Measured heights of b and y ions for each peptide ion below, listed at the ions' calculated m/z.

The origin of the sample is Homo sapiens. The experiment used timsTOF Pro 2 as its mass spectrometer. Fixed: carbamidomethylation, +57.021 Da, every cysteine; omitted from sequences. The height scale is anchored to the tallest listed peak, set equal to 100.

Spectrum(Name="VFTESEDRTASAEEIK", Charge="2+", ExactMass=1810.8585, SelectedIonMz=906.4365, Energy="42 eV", MZ=[1004.537, 1136.522, 1248.607, 1294.591, 1335.639, 1423.634, 1552.676], RelativeIntensity=[76, 71, 60, 65, 100, 87, 51], ion=["y9", "b10", "y11", "b12", "y12", "b13", "b14"])

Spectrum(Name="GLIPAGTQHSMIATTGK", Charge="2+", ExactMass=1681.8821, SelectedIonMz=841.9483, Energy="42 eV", MZ=[284.197, 406.230, 477.267, 509.308, 590.351, 721.391, 808.423, 875.473, 1073.541, 1231.610, 1302.647, 1399.700], RelativeIntensity=[39, 54, 65, 100, 66, 65, 54, 34, 34, 27, 37, 47], ion=["b3", "y4", "y5", "b6", "y6", "y7", "y8", "b9", "y10", "y12", "y13", "y14"])

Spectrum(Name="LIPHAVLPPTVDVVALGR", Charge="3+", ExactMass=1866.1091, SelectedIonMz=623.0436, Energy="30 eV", MZ=[345.224, 416.262, 515.330, 520.319, 562.327, 614.398, 627.366, 631.393, 676.900, 729.425, 744.477, 828.494, 929.541, 1026.594, 1039.630, 1123.647, 1253.725], RelativeIntensity=[46, 44, 50, 24, 48, 43, 100, 17, 40, 18, 39, 36, 32, 29, 37, 18, 29], ion=["y3", "y4", "y5", "b10++", "y11++", "y6", "b12++", "b6", "b13++", "y7", "b7", "y8", "y9", "y10", "b10", "y11", "b12"])

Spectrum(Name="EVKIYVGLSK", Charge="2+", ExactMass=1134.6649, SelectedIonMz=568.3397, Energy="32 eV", MZ=[357.213, 470.297, 503.319, 633.361, 666.382, 779.466, 789.451, 907.561, 989.567], RelativeIntensity=[59, 86, 59, 84, 100, 70, 62, 83, 46], ion=["b3", "b4", "y5", "b5", "y6", "y7", "b7", "y8", "b9"])

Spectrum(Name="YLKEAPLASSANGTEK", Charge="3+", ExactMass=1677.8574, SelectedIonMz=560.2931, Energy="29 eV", MZ=[277.155, 701.862, 702.362, 702.382, 758.404], RelativeIntensity=[52, 79, 65, 100, 59], ion=["b2", "y14++", "b14++", "b6", "y15++"])

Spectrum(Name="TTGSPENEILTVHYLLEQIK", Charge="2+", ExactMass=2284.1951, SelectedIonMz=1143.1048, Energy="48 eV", MZ=[517.298, 573.251, 743.466, 816.337, 1043.588, 1142.657, 1143.553], RelativeIntensity=[38, 38, 63, 100, 48, 61, 68], ion=["y4", "b6", "y6", "b8", "y8", "y9", "b11"])

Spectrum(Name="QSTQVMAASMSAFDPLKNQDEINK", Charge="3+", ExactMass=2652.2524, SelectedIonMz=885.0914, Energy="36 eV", MZ=[445.204, 544.273, 599.825, 618.309, 657.338, 675.313, 746.350, 766.391, 809.907, 817.387, 860.411, 918.943, 954.453, 954.462, 989.981, 1055.501, 1105.035, 1169.064, 1198.643, 1219.588, 1263.104], RelativeIntensity=[65, 53, 50, 50, 84, 67, 43, 76, 26, 52, 38, 100, 54, 35, 81, 63, 77, 51, 12, 50, 49], ion=["b4", "b5", "y10++", "y5", "y11++", "b6", "b7", "y13++", "y14++", "b8", "y7", "y16++", "b18++", "y17++", "y18++", "y19++", "y20++", "y21++", "y10", "y22++", "y23++"])

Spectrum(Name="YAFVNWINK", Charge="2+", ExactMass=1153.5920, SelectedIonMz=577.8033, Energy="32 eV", MZ=[235.108, 261.156, 374.240, 382.176, 481.245, 560.319, 595.287, 674.362, 773.430, 781.367, 894.451, 920.499, 991.536], RelativeIntensity=[17, 22, 17, 45, 20, 47, 14, 93, 61, 12, 15, 100, 29], ion=["b2", "y2", "y3", "b3", "b4", "y4", "b5", "y5", "y6", "b6", "b7", "y7", "y8"])

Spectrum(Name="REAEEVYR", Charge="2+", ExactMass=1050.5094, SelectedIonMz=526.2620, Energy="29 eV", MZ=[437.251, 486.231, 615.273, 714.342, 877.405, 895.416], RelativeIntensity=[100, 34, 88, 54, 65, 6], ion=["y3", "b4", "b5", "b6", "b7", "y7"])

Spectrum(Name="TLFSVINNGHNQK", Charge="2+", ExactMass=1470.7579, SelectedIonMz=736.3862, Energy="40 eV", MZ=[215.139, 389.214, 449.239, 526.273, 548.308, 583.295, 661.392, 697.338, 811.381, 924.465, 1023.533, 1083.558, 1110.565, 1257.633], RelativeIntensity=[71, 65, 93, 63, 41, 42, 51, 56, 50, 64, 82, 60, 90, 100], ion=["b2", "y3", "b4", "y4", "b5", "y5", "b6", "y6", "y7", "y8", "y9", "b10", "y10", "y11"])

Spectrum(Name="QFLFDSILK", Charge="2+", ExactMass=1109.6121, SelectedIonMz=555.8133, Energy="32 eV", MZ=[260.197, 389.218, 460.313, 575.340, 722.408, 835.492, 982.561], RelativeIntensity=[100, 100, 54, 39, 88, 83, 66], ion=["y2", "b3", "y4", "y5", "y6", "y7", "y8"])

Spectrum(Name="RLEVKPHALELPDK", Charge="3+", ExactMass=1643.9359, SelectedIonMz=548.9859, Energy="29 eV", MZ=[359.193, 362.229, 430.759, 466.277, 472.277, 498.303, 510.280, 522.819, 626.398, 643.883, 714.403, 749.922, 785.440, 922.499, 1019.552], RelativeIntensity=[90, 100, 58, 48, 34, 79, 51, 64, 45, 67, 77, 67, 61, 56, 48], ion=["y3", "b6++", "b7++", "b8++", "y4", "b4", "y9++", "b9++", "b5", "b11++", "y6", "b13++", "y7", "y8", "y9"])